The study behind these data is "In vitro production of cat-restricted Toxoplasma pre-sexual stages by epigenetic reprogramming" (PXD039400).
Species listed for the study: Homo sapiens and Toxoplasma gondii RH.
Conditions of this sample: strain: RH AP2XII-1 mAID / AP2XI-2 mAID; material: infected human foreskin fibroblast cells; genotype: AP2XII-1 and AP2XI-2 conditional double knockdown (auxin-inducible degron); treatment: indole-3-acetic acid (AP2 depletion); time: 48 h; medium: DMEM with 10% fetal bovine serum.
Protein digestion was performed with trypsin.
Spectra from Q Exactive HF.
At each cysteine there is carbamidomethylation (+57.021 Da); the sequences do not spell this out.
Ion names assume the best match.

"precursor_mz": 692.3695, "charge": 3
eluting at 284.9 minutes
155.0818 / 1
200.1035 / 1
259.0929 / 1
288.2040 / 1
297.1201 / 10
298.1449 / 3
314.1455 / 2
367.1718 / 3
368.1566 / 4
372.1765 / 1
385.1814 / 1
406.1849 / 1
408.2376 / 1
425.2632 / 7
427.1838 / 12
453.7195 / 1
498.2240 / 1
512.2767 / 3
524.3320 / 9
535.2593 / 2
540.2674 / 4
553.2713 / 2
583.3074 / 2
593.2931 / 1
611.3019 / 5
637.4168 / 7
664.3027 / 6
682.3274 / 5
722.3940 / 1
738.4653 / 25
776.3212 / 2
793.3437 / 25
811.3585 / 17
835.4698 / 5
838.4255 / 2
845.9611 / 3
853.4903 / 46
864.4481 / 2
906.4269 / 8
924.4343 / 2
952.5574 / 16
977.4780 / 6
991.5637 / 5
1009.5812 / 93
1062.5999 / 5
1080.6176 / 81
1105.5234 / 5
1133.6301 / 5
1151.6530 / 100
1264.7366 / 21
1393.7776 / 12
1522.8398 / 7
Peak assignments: 288.2040 [y2], 425.2632 [y3], 524.3320 [y4], 637.4168 [y5], 738.4653 [y6], 853.4903 [y7], 952.5574 [y8], 1009.5812 [y9], 1080.6176 [y10], 1151.6530 [y11], 1264.7366 [y12], 1393.7776 [y13], 1522.8398 [y14], 845.9611 [y16++], 200.1035 [b2], 314.1455 [b3], 385.1814 [b4], 553.2713 [b6], 811.3585 [b8], 924.4343 [b9], 408.2376 [y3-NH3], 835.4698 [y7-H2O], 991.5637 [y9-H2O], 1062.5999 [y10-H2O], 1133.6301 [y11-H2O], 297.1201 [b3-NH3], 367.1718 [b4-H2O], 368.1566 [b4-NH3], 535.2593 [b6-H2O], 664.3027 [b7-H2O], 793.3437 [b8-H2O], 906.4269 [b9-H2O], 977.4780 [b10-H2O], 1105.5234 [b12-H2O], 259.0929 [internal EE], 372.1765 [internal EEI], 427.1838 [internal PAEE], 540.2674 [internal PAEEI], 611.3019 [internal PAEEIA]
Call: QANAPAEEIAAGVDTLVHLR 99%
Monoisotopic mass: 2074.0807 Da; Error: +2.9 ppm; Intensity explained: 96%; Protein match: glycine--tRNA ligase (BN1205_077460, B9QBW5); Residues whose order the peaks leave open: Q1-A2, P5-A6, L19-R20